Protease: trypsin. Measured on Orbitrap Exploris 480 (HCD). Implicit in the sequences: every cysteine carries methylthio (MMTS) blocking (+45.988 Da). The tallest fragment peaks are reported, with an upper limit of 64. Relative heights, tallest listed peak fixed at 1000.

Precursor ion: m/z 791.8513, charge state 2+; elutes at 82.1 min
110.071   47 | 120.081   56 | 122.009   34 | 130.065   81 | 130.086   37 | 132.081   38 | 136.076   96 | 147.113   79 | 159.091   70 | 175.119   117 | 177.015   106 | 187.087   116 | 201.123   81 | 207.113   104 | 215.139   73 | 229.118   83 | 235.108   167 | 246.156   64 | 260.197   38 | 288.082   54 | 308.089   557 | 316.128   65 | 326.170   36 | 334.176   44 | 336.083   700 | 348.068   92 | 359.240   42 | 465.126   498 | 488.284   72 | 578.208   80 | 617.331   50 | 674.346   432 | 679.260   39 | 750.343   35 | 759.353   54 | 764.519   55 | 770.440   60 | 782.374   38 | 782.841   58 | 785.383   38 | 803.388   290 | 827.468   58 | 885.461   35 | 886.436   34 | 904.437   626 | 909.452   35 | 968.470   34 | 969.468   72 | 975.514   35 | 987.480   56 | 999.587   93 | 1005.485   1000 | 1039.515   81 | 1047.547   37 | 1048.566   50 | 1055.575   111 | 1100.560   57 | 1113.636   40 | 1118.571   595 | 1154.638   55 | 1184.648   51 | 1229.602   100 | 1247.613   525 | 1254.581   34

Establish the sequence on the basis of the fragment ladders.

Given a precursor m/z of 791.8513 and a charge of 2+, the neutral mass equals 1581.688 Da.

y ladder (C-terminus first), start = water + proton (19.018):
y1 175.119: +156.101 = R
y2 246.156: +71.037 = A
y3 359.240: +113.084 = L/I
y4 488.284: +129.044 = E
y5 617.331: +129.047 = E
y6 674.346: +57.015 = G
y7 803.388: +129.042 = E
y8 904.437: +101.049 = T
y9 1005.485: +101.048 = T
y10 1118.571: +113.086 = L/I
y11 1247.613: +129.042 = E
From: last y ion; to: whole peptide (MH+); difference: 335.08 = maybe C(+45.99) + W; order not shown

Series: b; read from: N-terminus; start: a proton (1.007):
b2 336.083: +335.076 = maybe C(+45.99) + W; order not shown
b3 465.126: +129.043 = E
b4 578.208: +113.082 = L/I
b5 679.260: +101.052 = T

So far the sequence reads [gap 335.076]ELTTEGEELAR, with masses in place of the unread parts. L = Leu or Ile.

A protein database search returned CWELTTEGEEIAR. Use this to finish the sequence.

C(mmts)W weighs 335.076, for the gap of 335.076.
Peptide mass: 1581.680 Da (calculated).

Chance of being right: 0.99
Fragment ions:
y1	175.119
y2	246.156
y3	359.240
y4	488.284
y5	617.331
y6	674.346
y7	803.388
y8	904.437
y9	1005.485
y10	1118.571
y11	1247.613
b2	336.083
b3	465.126
b4	578.208
b5	679.260
y7-H2O	785.383
y9-H2O	987.480
y10-H2O	1100.560
y11-H2O	1229.602
a1	122.009
a2	308.089
precursor-H2O++	782.841
internal LT	215.139
internal WE	316.128
imm W	159.091